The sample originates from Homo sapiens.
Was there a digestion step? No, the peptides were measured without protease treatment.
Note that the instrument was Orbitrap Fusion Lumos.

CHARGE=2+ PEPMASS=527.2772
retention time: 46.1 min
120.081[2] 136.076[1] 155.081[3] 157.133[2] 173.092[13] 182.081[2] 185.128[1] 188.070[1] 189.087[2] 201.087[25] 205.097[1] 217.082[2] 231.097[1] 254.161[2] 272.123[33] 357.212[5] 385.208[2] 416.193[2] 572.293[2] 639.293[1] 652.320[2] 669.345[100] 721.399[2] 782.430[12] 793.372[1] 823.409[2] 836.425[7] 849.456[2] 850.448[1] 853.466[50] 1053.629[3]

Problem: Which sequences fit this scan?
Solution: AEALPRPNW (99%)

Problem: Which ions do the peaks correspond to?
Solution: 157.133 internal AL-CO, 173.092 a2, 185.128 internal AL, 201.087 b2, 205.097 y1, 254.161 internal PR, 272.123 b3, 357.212 a4, 385.208 b4, 416.193 y3, 572.293 y4, 652.320 y5-NH3, 669.345 y5, 782.430 y6, 849.456 b8, 853.466 y7